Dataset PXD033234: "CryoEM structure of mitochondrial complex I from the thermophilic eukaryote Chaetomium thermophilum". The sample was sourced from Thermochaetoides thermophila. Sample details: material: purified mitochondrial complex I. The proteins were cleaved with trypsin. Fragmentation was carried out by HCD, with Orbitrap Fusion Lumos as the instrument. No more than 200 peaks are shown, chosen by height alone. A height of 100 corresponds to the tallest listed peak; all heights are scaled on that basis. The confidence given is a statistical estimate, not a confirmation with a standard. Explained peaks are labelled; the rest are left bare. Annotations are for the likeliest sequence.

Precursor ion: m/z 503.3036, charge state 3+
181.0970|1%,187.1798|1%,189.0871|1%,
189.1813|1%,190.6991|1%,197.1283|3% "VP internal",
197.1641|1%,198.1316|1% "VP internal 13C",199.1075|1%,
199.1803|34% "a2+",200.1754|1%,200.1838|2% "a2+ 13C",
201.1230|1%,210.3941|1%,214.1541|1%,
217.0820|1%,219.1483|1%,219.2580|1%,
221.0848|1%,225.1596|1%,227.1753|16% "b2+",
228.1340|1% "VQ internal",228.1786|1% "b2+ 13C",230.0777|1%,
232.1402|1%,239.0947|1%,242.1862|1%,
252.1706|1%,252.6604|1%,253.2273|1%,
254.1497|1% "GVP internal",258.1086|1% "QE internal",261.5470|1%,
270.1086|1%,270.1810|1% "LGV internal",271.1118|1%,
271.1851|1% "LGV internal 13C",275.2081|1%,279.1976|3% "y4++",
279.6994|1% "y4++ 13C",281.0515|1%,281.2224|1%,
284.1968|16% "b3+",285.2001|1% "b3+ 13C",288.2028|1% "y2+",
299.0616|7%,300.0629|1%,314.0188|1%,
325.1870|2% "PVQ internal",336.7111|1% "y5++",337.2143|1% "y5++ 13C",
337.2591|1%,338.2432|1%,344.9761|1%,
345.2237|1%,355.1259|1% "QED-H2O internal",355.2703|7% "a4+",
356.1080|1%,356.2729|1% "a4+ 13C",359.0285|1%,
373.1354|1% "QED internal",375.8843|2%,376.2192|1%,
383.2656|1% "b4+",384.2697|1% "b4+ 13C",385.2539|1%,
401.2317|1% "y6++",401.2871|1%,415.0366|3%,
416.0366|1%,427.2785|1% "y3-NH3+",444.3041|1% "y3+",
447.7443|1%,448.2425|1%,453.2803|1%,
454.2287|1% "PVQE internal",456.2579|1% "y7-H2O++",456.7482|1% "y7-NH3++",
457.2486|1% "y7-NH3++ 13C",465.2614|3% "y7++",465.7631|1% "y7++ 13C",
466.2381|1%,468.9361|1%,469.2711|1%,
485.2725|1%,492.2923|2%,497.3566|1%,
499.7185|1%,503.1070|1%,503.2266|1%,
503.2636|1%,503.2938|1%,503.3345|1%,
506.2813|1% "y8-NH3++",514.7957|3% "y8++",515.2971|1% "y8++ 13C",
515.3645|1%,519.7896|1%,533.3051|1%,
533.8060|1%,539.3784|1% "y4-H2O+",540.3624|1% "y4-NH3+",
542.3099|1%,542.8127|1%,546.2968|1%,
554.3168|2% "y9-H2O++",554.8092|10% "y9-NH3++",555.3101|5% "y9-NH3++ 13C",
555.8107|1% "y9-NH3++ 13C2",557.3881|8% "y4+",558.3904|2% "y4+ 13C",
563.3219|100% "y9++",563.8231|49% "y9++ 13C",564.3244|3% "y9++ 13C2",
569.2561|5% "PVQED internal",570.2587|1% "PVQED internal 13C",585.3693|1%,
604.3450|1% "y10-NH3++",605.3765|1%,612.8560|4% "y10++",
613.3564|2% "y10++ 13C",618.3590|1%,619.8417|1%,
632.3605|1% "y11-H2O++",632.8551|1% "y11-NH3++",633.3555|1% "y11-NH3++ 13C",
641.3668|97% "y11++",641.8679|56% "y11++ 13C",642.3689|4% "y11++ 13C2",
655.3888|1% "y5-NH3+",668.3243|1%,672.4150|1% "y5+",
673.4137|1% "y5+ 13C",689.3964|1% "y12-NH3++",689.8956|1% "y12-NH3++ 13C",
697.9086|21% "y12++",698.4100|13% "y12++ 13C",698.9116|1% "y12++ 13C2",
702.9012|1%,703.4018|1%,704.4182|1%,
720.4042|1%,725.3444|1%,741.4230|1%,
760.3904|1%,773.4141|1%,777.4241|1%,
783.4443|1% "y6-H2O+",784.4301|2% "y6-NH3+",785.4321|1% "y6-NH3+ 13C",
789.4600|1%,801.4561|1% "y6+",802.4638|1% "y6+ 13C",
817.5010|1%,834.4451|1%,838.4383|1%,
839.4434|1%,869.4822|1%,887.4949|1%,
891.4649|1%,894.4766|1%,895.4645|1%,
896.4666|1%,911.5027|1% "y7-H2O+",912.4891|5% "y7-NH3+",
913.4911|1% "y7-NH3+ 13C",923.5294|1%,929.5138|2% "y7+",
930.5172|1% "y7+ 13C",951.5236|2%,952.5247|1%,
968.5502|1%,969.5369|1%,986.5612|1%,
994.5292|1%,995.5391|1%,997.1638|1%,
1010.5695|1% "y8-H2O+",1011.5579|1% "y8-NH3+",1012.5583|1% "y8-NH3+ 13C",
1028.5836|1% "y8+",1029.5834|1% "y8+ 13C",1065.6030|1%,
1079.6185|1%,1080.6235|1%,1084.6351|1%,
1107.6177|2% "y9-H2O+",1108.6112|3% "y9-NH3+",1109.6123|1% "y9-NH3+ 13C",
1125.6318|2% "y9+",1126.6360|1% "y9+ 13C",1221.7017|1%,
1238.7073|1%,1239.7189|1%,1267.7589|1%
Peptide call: LLGVPVQEDLRLR
P(correct): 99%
Mods: none; Calculated monoisotopic mass: 1506.8882 Da; Mass error: +0.5 ppm; Share of listed intensity explained: 90%; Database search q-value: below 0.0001; Protein: Exocyst complex component SEC5 (CTHT_0033650, G0S5U5); Residues: 98-110; Precursor neutral mass: 1506.889 Da; Residues the ladder does not order: L12-R13